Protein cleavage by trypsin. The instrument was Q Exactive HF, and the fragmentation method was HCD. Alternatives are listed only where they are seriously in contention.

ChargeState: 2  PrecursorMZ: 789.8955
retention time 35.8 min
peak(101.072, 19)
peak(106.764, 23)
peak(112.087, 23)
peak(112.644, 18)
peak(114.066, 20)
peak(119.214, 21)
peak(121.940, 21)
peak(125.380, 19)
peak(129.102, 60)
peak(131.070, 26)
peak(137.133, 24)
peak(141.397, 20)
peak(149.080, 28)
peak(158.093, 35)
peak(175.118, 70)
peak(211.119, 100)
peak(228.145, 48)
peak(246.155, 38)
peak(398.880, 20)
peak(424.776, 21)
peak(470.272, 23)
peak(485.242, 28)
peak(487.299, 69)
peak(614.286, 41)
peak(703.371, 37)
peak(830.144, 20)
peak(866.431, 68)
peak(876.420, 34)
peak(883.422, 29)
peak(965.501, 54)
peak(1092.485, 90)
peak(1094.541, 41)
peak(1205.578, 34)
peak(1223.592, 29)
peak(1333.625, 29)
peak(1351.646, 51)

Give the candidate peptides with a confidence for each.
ARQEEVYSELQAR, high

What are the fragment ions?
211.119 -> b2-NH3, 1092.485 -> b9, 175.118 -> y1, 487.299 -> y4, 866.431 -> y7, 965.501 -> y8, 1351.646 -> y11, 228.145 -> b2, 614.286 -> b5, 1094.541 -> y9, 246.155 -> y2, 703.371 -> y6, 158.093 -> y1-NH3, 876.420 -> b7, 1205.578 -> b10, 1333.625 -> b11, 1223.592 -> y10, 485.242 -> b4, 470.272 -> y4-NH3, 112.087 -> imm(R-NH3), 101.072 -> imm(Q)

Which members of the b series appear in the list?
b2, b4, b5, b7, b9, b10 and b11.

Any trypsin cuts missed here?
Total missed: 1 (after R2).